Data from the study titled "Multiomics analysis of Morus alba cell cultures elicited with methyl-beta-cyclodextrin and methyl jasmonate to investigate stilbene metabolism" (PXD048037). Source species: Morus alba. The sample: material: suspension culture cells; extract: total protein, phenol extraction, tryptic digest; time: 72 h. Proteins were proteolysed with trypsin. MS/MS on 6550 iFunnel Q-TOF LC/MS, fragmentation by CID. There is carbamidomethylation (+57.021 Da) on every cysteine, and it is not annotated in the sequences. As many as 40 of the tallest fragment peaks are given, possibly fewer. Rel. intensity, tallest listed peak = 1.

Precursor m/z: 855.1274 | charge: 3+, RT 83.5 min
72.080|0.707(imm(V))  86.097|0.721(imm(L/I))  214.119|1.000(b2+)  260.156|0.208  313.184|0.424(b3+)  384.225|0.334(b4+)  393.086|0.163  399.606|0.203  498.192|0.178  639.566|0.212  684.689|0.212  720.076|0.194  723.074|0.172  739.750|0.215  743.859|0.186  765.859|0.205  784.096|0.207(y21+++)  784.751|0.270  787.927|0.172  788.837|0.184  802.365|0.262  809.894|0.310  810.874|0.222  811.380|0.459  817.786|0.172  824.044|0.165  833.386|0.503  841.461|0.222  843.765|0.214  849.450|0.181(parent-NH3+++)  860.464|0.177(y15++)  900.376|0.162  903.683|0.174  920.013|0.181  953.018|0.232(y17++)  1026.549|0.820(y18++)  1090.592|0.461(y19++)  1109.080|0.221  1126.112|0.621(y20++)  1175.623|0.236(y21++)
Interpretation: [+43.0058]-AVVAQFNADQLLTDRPHVSALVR - unlikely, 30%
Measured neutral mass: 2562.360 Da